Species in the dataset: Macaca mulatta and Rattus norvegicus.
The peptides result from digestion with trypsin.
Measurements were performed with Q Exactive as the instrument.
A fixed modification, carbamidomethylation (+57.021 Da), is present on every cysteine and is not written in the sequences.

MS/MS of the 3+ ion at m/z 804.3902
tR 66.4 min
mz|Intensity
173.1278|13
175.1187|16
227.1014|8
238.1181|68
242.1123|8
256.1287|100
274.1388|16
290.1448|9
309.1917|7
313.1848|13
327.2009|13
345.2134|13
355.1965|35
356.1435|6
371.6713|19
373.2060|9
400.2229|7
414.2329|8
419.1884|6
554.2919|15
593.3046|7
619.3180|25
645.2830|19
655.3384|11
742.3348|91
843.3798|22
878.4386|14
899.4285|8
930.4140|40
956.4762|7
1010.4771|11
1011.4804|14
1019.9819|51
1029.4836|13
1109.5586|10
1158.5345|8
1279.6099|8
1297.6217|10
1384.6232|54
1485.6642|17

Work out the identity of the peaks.
- 175.1187: y1
- 290.1448: y2
- 419.1884: y3
- 645.2830: y5
- 742.3348: y6
- 371.6713: y6²⁺
- 843.3798: y7
- 930.4140: y8
- 1029.4836: y9
- 1158.5345: y10
- 1384.6232: y12
- 1485.6642: y13
- 899.4285: y16²⁺
- 1019.9819: y19²⁺
- 274.1388: b3
- 373.2060: b4
- 1011.4804: y9-H2O
- 256.1287: b3-H2O
- 355.1965: b4-H2O
- 554.2919: b12-NH3²⁺
- 345.2134: a4
- 227.1014: int. PE
- 242.1123: int. PGS
- 309.1917: int. KTP-H2O
- 313.1848: int. PSK
- 327.2009: int. KTP
- 356.1435: int. PEE
- 414.2329: int. PSKT

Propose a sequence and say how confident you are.
ATTVPGSPSKTPEEVSTPPEEDR
Estimated confidence: near certain
Alternative assignments: -

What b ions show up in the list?
b3 and b4.

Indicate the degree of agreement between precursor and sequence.
We calculate m/z 804.3906, so the error is -0.5 ppm.

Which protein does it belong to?
Ankyrin 2 (ANK2, F7H4E8, Macaca mulatta), residues 3783 to 3805; it is shared, with other genes numbering 1.